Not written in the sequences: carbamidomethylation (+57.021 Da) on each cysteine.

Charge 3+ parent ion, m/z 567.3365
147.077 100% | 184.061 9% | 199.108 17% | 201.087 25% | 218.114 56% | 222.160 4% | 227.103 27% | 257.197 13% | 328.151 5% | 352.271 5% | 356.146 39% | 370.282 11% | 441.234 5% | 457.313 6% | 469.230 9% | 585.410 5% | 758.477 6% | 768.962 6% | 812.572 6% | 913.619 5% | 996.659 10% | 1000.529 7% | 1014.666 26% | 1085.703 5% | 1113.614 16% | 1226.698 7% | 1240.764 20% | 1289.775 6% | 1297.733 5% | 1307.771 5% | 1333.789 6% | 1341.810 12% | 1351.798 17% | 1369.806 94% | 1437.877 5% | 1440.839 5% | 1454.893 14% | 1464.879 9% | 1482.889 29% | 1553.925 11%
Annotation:
- 147.077: y1
- 218.114: y2
- 257.197: b2
- 370.282: b3
- 457.313: b4
- 585.410: b5
- 812.572: b7
- 913.619: b8
- 1014.666: b9
- 1240.764: b11
- 1369.806: b12
- 1482.889: b13
- 1553.925: b14
- 201.087: y2-NH3
- 352.271: b3-H2O
- 996.659: b9-H2O
- 1351.798: b12-H2O
- 1464.879: b13-H2O
- 1341.810: a12
- 1454.893: a13
- 199.108: int TP
- 227.103: int PE
- 328.151: int TPE
- 356.146: int PEE
- 469.230: int PEEI
Match: KKISKKVTTPEEIAQ
Probability correct: 99%
Also possible: none close
Modified residues: none; Chemical formula: C75H134N20O24; Calculated monoisotopic mass: 1698.9880 Da; Precursor mass error: -0.2 ppm; Cleavages seen: 11 of 14; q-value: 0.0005; Protein's organism: Caenorhabditis elegans; Neutral mass: 1698.988 Da

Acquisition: The sample originates from Caenorhabditis elegans. Conditions of this sample: strain: syp-4::ha(ie29); gfp::cosa-1(meIs8); genotype: HA-tagged SYP-4, GFP-tagged COSA-1; material: meiotic nuclei from germline; time: young adult (48 hours after L1); medium: peptone-enriched nematode growth medium with E. coli OP50; treatment: bait: anti-HA antibody (SYP-4::HA); extract: anti-HA immunoprecipitation, in-gel digestion. The proteins were cleaved with chymotrypsin.